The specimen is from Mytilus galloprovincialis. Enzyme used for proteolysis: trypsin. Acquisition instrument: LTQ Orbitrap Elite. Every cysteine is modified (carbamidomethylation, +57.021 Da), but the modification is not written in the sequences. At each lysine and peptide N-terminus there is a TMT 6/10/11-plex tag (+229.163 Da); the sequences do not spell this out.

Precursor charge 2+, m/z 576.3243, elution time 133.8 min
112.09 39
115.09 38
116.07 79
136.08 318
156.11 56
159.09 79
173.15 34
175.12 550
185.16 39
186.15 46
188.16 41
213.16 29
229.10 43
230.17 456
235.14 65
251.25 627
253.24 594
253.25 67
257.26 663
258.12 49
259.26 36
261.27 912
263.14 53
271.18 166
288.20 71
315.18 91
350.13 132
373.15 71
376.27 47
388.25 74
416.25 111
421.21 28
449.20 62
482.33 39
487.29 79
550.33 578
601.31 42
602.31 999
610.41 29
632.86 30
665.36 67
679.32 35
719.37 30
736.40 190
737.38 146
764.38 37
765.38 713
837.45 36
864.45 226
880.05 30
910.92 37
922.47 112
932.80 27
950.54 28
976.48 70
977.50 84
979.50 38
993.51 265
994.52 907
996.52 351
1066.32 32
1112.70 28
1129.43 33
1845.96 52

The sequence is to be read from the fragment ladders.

Neutral mass 1150.634 Da (precursor m/z 576.3243, 2+).

y-ion series, C-terminus onward, starting at 19.018 (water plus a proton):
y1 175.12: +156.10 = R
y2 288.20: +113.08 = L/I
y4 550.33: +262.13 = maybe V + Y; order not shown
y5 665.36: +115.03 = D
y6 736.40: +71.04 = A
Remainder from the last y ion to MH+: 415.24 = W with the terminal +229.16

Reading the b ions from the N-terminus, with a proton (1.007) as the start:
b1 416.25: +415.24 = W with the terminal +229.16
b2 487.29: +71.04 = A
b3 602.31: +115.02 = D
b4 765.38: +163.07 = Y
b5 864.45: +99.07 = V
Step from the last b ion to MH+ less water: 269.18 = maybe L/I + R; order not shown

We match the spectrum to WADYVIR, calculated mass 1150.634 Da. Note that the steps do not separate L from I.

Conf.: 0.99
Peak annotations: 602.31: b3, 765.38: b4, 550.33: y4, 175.12: y1, 230.17: intact tag, 136.08: immonium Y, 864.45: b5, 736.40: y6, 271.18: y2-NH3, 737.38: a4, 350.13: internal ADY, 416.25: b1, 159.09: immonium W, 487.29: b2, 388.25: a1, 288.20: y2, 665.36: y5, 449.20: internal ADYV, 112.09: immonium R-NH3, 719.37: y6-NH3